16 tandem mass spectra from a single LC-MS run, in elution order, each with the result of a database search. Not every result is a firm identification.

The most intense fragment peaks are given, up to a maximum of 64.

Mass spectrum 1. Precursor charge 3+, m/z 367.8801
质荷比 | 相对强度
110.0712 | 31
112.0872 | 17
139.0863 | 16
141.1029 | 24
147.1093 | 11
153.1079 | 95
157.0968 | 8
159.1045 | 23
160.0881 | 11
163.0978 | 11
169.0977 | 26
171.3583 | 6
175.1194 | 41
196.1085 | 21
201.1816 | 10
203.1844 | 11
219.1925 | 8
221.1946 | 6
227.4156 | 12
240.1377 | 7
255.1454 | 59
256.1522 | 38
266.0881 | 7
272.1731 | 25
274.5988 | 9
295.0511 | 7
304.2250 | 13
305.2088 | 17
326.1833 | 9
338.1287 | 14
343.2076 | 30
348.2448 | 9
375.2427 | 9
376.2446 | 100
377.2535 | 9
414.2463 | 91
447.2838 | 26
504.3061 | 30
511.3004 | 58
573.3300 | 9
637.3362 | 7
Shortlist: {"(itraq8)-AAGSPAAPR": "99%"}
Error: -5.5 ppm; Bonds covered: 8 of 8
Ions assigned:
112.0872,immonium R-NH3
141.1029,int(PA-CO)
169.0977,int(PA)
175.1194,y_1
255.1454,y_2-NH3
256.1522,y_5(2+)
272.1731,y_2
326.1833,y_3-NH3
343.2076,y_3
376.2446,b_1
414.2463,y_4
447.2838,b_2
504.3061,b_3
511.3004,y_5
573.3300,b_4-H2O
637.3362,y_7-H2O

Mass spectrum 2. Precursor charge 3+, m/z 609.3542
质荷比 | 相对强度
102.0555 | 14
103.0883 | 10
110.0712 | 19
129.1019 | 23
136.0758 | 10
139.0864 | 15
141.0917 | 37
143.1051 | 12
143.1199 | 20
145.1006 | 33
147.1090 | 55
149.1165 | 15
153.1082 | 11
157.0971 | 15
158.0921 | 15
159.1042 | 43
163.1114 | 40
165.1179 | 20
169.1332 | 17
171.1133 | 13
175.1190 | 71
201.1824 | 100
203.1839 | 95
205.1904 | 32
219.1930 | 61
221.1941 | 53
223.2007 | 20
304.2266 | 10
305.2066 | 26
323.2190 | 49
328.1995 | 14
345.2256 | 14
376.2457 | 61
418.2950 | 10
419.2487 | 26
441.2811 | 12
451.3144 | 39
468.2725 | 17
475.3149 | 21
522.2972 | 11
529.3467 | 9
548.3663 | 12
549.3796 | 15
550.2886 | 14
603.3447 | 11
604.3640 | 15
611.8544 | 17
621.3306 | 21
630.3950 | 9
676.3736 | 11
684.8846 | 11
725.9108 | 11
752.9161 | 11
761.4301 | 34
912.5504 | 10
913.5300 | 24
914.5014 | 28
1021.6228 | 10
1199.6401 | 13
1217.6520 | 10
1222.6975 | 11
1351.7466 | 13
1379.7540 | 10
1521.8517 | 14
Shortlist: not identified

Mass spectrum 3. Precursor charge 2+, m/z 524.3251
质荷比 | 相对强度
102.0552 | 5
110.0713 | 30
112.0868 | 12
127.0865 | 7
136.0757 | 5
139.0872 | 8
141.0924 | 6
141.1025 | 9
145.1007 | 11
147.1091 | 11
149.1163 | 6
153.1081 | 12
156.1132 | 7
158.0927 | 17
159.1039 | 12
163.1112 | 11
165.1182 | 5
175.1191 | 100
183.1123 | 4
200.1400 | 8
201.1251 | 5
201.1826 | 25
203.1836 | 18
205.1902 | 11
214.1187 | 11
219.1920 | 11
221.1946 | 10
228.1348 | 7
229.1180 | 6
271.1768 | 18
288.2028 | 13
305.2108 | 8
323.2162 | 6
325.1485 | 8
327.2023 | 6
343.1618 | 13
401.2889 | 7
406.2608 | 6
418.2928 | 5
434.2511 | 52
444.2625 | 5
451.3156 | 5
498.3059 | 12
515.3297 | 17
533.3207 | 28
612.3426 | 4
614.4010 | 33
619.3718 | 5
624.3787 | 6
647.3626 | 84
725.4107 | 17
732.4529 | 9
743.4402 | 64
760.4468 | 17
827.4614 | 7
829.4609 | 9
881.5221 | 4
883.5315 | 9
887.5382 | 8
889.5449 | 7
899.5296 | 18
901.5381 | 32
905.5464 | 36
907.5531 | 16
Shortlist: {"(itraq8)-EVGGILR": "45%"}
Ions assigned:
102.0552,immonium E
112.0868,immonium R-NH3
158.0927,y_1-NH3
175.1191,y_1
214.1187,int(VGG)
228.1348,int(GGI)
271.1768,y_2-NH3
288.2028,y_2
305.2108,cleaved tag
327.2023,int(VGGI)
401.2889,y_3
406.2608,a_1
434.2511,b_1
498.3059,y_5-NH3
515.3297,y_5
533.3207,b_2
614.4010,y_6
619.3718,a_4
647.3626,b_4
732.4529,a_5
760.4468,b_5

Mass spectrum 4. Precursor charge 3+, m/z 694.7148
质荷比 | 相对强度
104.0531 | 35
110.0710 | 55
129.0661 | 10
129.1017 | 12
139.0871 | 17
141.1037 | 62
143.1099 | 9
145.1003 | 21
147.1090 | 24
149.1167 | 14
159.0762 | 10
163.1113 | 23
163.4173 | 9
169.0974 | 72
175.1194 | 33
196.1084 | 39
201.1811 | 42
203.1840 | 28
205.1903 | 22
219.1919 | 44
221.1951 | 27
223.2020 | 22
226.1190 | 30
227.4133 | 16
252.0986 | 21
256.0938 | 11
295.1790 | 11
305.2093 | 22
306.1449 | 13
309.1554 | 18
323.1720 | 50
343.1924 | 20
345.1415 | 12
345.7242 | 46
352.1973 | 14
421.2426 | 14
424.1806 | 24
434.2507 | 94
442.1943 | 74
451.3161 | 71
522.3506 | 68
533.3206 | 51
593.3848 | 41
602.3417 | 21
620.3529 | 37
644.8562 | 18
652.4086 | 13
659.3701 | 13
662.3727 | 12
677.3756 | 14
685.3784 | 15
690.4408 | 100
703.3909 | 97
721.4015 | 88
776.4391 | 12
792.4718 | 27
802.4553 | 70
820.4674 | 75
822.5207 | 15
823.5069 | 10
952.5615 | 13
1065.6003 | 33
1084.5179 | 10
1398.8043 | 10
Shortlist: {"(itraq8)-EVSTVPAGTDMPAAK(itraq8)": "99%"}
Error: -3.0 ppm; Bonds covered: 9 of 14
Ions assigned:
104.0531,immonium M
129.0661,int(AG)
159.0762,int(GT)
169.0974,int(PA)
226.1190,int(PAG)
305.2093,cleaved tag
345.1415,int(AGTD)
345.7242,y_4(2+)
434.2507,b_1
442.1943,int(PAGTD)
451.3161,y_1
522.3506,y_2
533.3206,b_2
593.3848,y_3
602.3417,b_3-H2O
620.3529,b_3
690.4408,y_4
703.3909,b_4-H2O
721.4015,b_4
792.4718,a_5
802.4553,b_5-H2O
820.4674,b_5

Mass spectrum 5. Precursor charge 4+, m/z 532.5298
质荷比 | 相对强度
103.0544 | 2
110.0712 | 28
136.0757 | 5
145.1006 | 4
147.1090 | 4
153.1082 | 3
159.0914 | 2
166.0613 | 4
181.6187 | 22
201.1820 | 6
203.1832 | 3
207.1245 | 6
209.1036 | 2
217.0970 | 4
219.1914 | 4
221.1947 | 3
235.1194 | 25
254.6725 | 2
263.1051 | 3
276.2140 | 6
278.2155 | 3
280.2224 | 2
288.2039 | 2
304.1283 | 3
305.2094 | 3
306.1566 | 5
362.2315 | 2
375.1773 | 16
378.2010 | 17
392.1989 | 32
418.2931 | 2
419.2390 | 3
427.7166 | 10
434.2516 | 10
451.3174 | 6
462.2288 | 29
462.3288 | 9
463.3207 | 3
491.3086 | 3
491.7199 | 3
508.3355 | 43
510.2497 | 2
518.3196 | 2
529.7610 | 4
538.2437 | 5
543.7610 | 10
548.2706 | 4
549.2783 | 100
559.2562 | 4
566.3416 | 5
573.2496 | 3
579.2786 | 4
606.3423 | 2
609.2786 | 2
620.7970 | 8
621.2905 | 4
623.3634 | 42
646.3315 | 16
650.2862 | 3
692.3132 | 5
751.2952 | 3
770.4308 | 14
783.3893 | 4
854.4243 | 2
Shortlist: no reliable match

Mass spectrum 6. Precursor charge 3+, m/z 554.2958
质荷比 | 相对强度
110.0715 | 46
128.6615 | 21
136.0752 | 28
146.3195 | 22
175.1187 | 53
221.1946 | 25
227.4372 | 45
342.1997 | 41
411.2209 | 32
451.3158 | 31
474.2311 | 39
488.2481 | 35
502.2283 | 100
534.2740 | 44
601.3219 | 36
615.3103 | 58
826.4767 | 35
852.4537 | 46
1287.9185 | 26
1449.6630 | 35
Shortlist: no peptide assigned

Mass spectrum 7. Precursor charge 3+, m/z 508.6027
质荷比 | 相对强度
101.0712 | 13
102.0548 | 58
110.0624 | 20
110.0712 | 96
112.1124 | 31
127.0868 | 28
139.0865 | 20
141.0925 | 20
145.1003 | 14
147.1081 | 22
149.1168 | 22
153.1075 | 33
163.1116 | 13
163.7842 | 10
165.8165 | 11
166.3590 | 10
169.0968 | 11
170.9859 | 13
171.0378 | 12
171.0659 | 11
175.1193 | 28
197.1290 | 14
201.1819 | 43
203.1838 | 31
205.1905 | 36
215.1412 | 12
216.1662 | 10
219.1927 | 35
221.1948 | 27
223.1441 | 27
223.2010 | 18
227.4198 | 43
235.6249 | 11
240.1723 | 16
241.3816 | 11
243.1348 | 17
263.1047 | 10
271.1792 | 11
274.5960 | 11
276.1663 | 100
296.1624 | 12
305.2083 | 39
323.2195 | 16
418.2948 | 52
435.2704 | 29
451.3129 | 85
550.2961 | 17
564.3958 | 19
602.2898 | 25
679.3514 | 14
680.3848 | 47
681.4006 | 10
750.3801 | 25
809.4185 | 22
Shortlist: {"(itraq8)-LFDEINPDTR": "75%"}
Ions assigned:
102.0548,immonium E
175.1193,y_1
235.6249,y_4-H2O(2+)
276.1663,y_2
418.2948,b_1
602.2898,y_5
680.3848,b_3
809.4185,b_4

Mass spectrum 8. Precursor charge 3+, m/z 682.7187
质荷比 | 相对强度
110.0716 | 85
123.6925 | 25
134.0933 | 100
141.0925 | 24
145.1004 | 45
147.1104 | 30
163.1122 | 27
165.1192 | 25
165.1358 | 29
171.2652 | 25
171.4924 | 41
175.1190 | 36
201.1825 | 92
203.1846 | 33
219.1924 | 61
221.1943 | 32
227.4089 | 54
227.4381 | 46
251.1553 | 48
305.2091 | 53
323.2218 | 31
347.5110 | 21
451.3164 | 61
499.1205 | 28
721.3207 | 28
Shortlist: no confident match

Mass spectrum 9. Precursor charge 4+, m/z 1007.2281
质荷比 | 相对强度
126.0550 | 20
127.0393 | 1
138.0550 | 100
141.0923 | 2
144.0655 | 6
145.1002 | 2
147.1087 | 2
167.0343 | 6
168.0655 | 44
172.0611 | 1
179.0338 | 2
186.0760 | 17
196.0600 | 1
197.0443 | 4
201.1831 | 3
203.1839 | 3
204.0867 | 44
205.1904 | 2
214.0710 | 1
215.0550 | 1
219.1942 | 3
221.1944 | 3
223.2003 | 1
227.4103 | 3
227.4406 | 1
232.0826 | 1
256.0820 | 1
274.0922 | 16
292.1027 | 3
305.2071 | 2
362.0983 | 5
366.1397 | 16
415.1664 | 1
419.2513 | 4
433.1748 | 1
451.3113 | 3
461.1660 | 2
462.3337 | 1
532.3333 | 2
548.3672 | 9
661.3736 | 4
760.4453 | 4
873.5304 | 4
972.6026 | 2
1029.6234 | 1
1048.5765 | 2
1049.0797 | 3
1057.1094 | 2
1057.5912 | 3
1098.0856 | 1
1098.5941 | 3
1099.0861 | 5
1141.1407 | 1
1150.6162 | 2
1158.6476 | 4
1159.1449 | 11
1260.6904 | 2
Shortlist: none found

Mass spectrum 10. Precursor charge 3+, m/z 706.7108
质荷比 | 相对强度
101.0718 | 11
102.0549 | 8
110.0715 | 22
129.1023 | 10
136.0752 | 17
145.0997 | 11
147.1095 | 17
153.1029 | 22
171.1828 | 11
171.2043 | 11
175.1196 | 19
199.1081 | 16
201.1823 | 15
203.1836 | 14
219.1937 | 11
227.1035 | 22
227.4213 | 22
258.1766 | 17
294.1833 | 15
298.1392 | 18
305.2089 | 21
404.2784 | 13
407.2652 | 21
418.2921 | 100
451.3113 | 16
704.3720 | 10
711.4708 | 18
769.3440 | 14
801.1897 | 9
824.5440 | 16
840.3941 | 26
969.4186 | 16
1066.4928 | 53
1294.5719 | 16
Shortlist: {"(itraq8)-LPPVLPMPEAYSQSER": "99%"}
Error: -1.3 ppm; Bonds covered: 8 of 15
Ions assigned:
101.0718,immonium Q
102.0549,immonium E
136.0752,immonium Y
175.1196,y_1
199.1081,int(PE-CO)
227.1035,int(PE)
294.1833,int(PPV)
298.1392,int(PEA)
407.2652,int(PPVL)
418.2921,b_1
711.4708,b_4
769.3440,y_6
824.5440,b_5
840.3941,y_7
969.4186,y_8
1066.4928,y_9
1294.5719,y_11

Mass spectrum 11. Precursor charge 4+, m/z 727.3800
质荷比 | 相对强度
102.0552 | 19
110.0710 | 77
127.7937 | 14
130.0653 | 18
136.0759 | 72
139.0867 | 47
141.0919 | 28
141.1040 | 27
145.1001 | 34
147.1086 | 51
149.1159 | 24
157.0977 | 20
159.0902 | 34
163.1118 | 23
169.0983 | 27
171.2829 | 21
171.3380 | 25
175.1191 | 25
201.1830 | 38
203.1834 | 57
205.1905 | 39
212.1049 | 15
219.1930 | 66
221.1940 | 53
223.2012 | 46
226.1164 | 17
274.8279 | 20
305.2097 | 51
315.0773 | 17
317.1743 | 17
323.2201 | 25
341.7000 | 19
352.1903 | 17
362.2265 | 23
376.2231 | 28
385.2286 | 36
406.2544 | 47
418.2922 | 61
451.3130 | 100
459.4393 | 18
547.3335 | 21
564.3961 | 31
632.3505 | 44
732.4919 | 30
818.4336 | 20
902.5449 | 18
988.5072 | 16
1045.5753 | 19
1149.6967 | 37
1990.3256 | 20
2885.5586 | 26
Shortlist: unknown

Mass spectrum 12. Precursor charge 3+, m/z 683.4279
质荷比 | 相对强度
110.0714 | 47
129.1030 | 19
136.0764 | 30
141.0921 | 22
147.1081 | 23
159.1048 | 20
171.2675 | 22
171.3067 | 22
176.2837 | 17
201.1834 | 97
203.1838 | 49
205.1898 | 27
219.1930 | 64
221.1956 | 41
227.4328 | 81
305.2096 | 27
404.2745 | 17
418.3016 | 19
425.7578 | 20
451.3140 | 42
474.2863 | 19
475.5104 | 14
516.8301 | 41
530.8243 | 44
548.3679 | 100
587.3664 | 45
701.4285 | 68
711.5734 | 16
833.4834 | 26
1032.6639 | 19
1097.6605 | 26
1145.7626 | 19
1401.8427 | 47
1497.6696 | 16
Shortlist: {"(itraq8)-LFREPLLIDVPK(itraq8)": "99%"}
Error: -1.8 ppm; Bonds covered: 8 of 11
Ions assigned:
418.3016,b_1
425.7578,b_4(2+)
451.3140,y_1
474.2863,b_5(2+)
530.8243,b_6(2+)
548.3679,y_2
587.3664,b_7(2+)
701.4285,b_9(2+)
833.4834,b_4-NH3
1401.8427,b_9

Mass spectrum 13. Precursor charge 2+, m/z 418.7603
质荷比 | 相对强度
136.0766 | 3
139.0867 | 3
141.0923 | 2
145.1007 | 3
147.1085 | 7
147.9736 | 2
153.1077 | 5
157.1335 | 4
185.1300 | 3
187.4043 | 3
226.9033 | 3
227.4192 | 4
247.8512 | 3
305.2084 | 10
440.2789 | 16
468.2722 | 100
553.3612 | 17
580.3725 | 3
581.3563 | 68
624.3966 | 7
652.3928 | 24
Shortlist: unknown

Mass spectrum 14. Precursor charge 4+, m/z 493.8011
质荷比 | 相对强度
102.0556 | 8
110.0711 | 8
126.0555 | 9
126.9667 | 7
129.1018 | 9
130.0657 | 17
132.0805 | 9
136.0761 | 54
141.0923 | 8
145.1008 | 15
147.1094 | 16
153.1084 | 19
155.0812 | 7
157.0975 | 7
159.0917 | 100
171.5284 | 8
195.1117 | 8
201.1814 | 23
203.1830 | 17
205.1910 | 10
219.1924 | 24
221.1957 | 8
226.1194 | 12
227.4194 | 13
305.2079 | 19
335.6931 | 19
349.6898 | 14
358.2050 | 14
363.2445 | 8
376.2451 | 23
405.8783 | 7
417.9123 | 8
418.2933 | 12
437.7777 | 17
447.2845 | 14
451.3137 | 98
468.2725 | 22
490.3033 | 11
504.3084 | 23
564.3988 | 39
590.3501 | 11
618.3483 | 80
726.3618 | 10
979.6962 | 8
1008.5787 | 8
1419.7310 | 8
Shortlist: {"(itraq8)-AAGNPPPVLTWLK(itraq8)": "95%"}
Error: -0.7 ppm; Bonds covered: 7 of 12
Ions assigned:
159.0917,immonium W
195.1117,int(PP)
376.2451,b_1
447.2845,b_2
451.3137,y_1
504.3084,b_3
564.3988,y_2
590.3501,a_4
618.3483,b_4
1008.5787,b_8

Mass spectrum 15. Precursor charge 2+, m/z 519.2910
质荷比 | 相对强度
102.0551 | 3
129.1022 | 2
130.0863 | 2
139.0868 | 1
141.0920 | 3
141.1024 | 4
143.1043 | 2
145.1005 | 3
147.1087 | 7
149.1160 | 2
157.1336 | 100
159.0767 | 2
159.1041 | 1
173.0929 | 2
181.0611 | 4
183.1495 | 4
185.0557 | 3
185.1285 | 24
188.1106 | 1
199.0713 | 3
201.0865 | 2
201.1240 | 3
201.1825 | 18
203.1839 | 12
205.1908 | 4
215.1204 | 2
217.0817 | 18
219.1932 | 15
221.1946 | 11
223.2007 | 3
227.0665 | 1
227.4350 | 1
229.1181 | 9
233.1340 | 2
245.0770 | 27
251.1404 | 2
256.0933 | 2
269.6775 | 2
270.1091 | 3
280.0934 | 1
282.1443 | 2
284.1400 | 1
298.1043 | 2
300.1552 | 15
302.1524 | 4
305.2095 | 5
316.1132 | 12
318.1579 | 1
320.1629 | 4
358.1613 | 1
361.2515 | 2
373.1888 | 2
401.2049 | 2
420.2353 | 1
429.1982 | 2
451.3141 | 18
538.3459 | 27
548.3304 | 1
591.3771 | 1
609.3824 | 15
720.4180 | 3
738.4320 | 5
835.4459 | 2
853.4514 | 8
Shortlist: {"(ac)-ADSLASK(itraq8)": "35%", "(ac)-ADSIASK(itraq8)": "15%"}
Mass alone cannot separate the I and L versions.
Ions assigned, assuming the first:
201.0865,a_2
298.1043,b_3-H2O
305.2095,cleaved tag
316.1132,b_3
429.1982,b_4
451.3141,y_1
538.3459,y_2
591.3771,y_3-H2O
609.3824,y_3

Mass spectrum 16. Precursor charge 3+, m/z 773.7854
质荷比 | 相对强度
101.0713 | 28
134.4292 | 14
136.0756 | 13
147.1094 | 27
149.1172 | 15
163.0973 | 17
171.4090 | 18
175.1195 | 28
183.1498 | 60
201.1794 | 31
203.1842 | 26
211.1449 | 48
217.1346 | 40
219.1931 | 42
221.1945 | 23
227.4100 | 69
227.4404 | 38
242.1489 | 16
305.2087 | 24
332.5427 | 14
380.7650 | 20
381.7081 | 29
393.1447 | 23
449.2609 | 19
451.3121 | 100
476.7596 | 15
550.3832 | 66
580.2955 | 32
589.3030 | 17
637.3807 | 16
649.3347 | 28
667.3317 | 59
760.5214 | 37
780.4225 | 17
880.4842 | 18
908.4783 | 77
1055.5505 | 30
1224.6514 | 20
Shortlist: {"(itraq8)-SGMSLQFFLPFPIVK(itraq8)": "98%"}
Error: +0.9 ppm; Bonds covered: 9 of 14
Ions assigned:
101.0713,immonium Q
305.2087,cleaved tag
380.7650,y_4(2+)
449.2609,b_2
451.3121,y_1
550.3832,y_2
580.2955,b_3
649.3347,b_4-H2O
667.3317,b_4
760.5214,y_4
780.4225,b_5
880.4842,a_6
908.4783,b_6
1055.5505,b_7

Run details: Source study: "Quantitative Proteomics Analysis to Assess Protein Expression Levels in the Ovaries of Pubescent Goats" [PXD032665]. organism=Capra hircus. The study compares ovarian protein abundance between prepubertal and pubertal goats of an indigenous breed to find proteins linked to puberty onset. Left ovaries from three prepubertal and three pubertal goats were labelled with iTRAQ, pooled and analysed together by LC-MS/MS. Protease: trypsin. Analysis was carried out on Q Exactive HF.